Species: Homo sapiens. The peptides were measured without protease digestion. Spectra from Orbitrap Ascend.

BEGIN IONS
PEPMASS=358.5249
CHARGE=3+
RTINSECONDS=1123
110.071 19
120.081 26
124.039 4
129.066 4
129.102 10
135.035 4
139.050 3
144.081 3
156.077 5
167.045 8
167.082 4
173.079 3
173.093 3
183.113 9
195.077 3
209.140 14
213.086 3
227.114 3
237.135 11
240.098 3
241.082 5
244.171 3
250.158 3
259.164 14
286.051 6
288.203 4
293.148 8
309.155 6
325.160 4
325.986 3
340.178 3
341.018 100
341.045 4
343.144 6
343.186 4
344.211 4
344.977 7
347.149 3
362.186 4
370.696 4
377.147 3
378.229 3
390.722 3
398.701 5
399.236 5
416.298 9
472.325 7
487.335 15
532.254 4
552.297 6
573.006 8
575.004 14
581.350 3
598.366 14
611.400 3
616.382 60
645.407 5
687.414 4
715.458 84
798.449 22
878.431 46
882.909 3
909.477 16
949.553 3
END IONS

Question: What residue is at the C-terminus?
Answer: Leucine or isoleucine, written L/I.

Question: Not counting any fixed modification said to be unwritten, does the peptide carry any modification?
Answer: No, nothing to report.

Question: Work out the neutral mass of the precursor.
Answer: Neutral mass: 1072.553 Da; formula: (m/z − 1.00728) × 3.

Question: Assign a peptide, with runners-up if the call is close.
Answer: EEQAEAKRL
Reliability: very strong, 99%

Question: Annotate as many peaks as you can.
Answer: 241.08 (b2-H2O); 244.17 (y4^2+); 288.20 (y2); 344.21 (y6^2+); 399.24 (y7-H2O^2+); 416.30 (y3); 487.34 (y4); 598.37 (y5-H2O); 616.38 (y5); 687.41 (y6); 798.45 (y7-NH3)

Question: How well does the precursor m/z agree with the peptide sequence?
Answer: The computed m/z is 358.5244; the error is therefore +1.5 ppm.

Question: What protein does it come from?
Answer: Geranylgeranyl transferase type-2 subunit alpha (RABGGTA, Q92696), residues 11 to 19.

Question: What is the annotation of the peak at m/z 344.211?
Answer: The peak at m/z 344.211 is y6^2+: the last 6 residues (AEAKRL), charge 2+.

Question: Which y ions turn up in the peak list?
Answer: y2, y3, y4, y5 and y6.